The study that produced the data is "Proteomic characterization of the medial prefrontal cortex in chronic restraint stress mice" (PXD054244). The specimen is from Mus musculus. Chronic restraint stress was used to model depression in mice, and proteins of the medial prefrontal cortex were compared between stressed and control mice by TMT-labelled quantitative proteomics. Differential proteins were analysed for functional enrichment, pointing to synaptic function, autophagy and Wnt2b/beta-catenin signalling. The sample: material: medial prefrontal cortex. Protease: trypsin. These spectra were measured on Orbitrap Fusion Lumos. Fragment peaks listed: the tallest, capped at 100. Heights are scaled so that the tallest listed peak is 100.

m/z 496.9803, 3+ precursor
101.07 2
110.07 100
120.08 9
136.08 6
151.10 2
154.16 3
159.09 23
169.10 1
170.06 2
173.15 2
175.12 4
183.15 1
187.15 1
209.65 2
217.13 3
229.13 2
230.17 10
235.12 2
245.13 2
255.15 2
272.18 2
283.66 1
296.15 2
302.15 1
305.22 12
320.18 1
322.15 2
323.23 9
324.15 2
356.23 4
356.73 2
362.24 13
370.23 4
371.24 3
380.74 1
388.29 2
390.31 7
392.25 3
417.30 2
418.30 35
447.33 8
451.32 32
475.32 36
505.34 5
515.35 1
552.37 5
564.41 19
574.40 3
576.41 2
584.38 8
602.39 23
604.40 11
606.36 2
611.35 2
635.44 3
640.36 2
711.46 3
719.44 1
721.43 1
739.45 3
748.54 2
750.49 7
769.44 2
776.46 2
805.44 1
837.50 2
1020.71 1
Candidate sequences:
* [+304.2071]-LPSHWLK[+304.2071], probability 0.99
Modifications: a TMTpro tag on the N-terminus and a TMTpro tag on K7
Chemical formula: C59[13C]14H115N13[15N]4O15
Mass error: +5.4 ppm
Bonds covered: 6 of 6
Species: Mus musculus
Observed mass: 1487.919 Da
Stretches of unproven order: none
Fragment ions: 110.07 is Imm-H; 159.09 is Imm-W; 296.15 is int. HW-28; 305.22 is whole tag; 322.15 is int. PSH; 324.15 is int. HW; 370.23 is b4^2; 390.31 is a1; 418.30 is b1; 451.32 is y1; 515.35 is b2; 564.41 is y2; 574.40 is a3; 584.38 is b3-18; 602.39 is b3; 721.43 is b4-18; 739.45 is b4; 750.49 is y3